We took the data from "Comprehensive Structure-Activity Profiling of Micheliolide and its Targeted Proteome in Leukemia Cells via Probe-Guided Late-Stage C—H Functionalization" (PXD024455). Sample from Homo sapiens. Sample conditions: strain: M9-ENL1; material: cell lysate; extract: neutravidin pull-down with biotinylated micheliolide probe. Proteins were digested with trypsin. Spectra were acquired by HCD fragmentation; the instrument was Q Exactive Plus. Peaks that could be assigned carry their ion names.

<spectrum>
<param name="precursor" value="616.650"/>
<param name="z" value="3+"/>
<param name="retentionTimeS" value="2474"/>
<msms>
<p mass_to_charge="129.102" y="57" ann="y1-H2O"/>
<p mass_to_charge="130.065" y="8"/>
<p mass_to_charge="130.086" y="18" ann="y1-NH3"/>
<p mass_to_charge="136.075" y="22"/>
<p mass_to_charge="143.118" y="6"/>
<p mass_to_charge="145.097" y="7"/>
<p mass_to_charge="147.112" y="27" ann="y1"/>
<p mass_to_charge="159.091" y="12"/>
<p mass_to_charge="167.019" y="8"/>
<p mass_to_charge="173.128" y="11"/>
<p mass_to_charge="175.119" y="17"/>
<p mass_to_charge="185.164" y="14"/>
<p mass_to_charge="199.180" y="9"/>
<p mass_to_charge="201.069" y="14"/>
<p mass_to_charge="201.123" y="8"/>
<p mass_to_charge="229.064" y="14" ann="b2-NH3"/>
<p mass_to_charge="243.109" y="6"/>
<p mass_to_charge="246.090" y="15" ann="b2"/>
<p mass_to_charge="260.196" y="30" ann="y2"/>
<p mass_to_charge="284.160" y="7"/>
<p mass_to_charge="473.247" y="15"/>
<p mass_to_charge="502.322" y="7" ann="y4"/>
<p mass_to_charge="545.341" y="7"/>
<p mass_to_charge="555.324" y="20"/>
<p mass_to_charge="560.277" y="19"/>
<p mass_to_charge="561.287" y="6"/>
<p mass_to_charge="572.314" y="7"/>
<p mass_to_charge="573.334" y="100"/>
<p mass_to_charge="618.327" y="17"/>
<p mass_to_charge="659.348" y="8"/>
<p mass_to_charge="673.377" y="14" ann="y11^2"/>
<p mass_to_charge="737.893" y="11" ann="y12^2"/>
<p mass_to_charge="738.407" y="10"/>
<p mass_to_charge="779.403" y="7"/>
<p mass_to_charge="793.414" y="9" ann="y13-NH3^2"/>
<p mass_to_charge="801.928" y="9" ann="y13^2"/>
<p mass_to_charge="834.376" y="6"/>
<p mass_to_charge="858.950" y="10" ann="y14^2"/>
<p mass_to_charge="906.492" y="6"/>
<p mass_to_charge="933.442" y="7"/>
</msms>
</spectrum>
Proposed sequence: MNQEDFQSRPILELK [99%]
Chemical formula: C80H130N22O26S | Backbone bonds with an ion: 7 of 14 | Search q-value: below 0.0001 | Protein match: Engulfment and cell motility protein 1 (ELMO1, Q92556) | Location: 523-537